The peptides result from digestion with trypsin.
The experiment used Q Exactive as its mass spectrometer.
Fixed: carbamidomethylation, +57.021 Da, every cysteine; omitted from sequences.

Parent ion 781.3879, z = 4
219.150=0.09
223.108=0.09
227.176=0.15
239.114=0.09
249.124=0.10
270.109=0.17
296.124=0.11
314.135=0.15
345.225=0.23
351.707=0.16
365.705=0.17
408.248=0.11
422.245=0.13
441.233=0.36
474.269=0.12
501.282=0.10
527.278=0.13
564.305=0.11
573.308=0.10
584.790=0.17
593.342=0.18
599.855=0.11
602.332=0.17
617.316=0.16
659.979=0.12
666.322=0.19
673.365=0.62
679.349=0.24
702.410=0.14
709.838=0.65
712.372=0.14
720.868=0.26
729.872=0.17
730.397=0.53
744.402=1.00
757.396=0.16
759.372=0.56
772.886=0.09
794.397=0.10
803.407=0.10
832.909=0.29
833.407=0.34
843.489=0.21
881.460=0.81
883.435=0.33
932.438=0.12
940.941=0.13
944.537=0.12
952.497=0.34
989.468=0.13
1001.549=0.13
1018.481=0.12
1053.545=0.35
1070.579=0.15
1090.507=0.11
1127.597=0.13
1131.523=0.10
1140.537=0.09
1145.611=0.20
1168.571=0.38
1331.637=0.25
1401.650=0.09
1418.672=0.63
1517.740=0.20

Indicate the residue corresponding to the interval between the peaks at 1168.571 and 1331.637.
Peak-to-peak difference 163.066; matches tyrosine (Y), residue mass 163.063.

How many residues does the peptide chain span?
29 amino acid residues.

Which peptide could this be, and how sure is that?
LLTHQHLTGSGPDTFVSYDTAHAAQEGLR
Chance of being right: 99%

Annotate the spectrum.
* 744.40 = y7
* 881.46 = y8
* 709.84 = y13²⁺
* 1418.67 = y13
* 673.37 = y6
* 759.37 = y14²⁺
* 730.40 = b6
* 1168.57 = y11
* 441.23 = y8²⁺
* 1053.55 = y10
* 952.50 = y9
* 833.41 = y15²⁺+i
* 883.44 = y16²⁺
* 832.91 = y15²⁺
* 720.87 = b14-H2O²⁺
* 1331.64 = y12
* 679.35 = b13²⁺
* 345.23 = y3
* 843.49 = b7
* 1517.74 = y14
* 1145.61 = b11
* 666.32 = y12²⁺
* 593.34 = b5
* 365.71 = b6²⁺
* 602.33 = y5
* 729.87 = b14²⁺
* 584.79 = y11²⁺
* 270.11 = int GPD
* 314.14 = int PDT
* 1070.58 = b10-H2O
* 227.18 = b2
* 702.41 = a6
* 527.28 = y10²⁺
* 1001.55 = b9
* 989.47 = y18²⁺
* 940.94 = y17²⁺
* 1127.60 = b11-H2O
* 422.25 = b7²⁺
* 659.98 = y18³⁺
* 474.27 = y4
* 932.44 = y26³⁺
* 944.54 = b8
* 296.12 = int PDT-H2O
* 564.31 = b11-H2O²⁺
* 249.12 = int TF
* 573.31 = b11²⁺
* 803.41 = b15²⁺
* 794.40 = b15-H2O²⁺
* 501.28 = b9²⁺
* 1131.52 = y22-H2O²⁺
* 1140.54 = y22²⁺
* 239.11 = int TH
* 1401.65 = y13-NH3

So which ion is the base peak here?
m/z 744.402 = y7; the last 7 residues (AAQEGLR), charge 1+.